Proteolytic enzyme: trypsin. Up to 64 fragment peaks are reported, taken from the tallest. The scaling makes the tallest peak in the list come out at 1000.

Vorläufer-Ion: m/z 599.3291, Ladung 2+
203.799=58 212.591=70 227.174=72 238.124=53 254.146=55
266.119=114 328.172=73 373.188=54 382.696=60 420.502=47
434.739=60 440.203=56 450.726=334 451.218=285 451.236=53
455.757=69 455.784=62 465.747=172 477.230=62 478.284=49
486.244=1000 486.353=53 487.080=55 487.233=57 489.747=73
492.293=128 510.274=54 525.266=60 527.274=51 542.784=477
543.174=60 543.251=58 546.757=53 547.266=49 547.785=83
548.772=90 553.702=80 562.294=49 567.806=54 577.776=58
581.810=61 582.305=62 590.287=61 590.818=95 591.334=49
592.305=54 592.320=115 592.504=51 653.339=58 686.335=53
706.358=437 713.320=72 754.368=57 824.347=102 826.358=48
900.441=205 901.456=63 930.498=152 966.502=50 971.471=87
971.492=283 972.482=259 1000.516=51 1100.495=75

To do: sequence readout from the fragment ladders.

Neutral precursor mass: 1196.644 Da, from m/z 599.3291 at charge 2+.

The y series is read from the C-terminus and starts from water plus a proton (19.018):
y? 478.284: +459.266 = an unread stretch
y? 592.320: +114.036 = N
y? 706.358: +114.038 = N
y? 900.441: +194.083 = H(+57.02)
y? 971.471: +71.030 = A
Difference between MH+ and the last y ion: 226.18 = perhaps L/I + L/I

b fragments, read from the N-terminus, starting with one proton (1.007):
b2 227.174: +226.167 = perhaps L/I + L/I
b4 492.293: +265.119 = a gap that could be H + Q
b? 966.502: +474.209 = an unread stretch
Subtracting water and the last b ion from MH+: 213.14 = a gap that could be G + R

b 966.502 plus y 478.284 differs from the neutral mass plus two protons by 246.13 = a gap that could be F + V

Partial sequence: [226.167 Da]AH[+57.0215]NN[246.13 Da][213.14 Da].

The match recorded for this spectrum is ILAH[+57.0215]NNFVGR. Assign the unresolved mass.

The gap of 226.167 is IL, calculated 226.168.
The gap of 246.13 is FV, calculated 246.137.
The gap of 213.14 is GR, calculated 213.123.
Peptide mass: 1196.641 Da (calculated).

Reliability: probable
Matched peaks: b2 at 227.174, y7^2 at 450.726, y4 at 478.284, y8^2 at 486.244, b4 at 492.293, y9^2 at 542.784, precursor-NH3^2 at 590.818, y5 at 592.320, y6 at 706.358, y7 at 900.441, b8 at 966.502, y8 at 971.471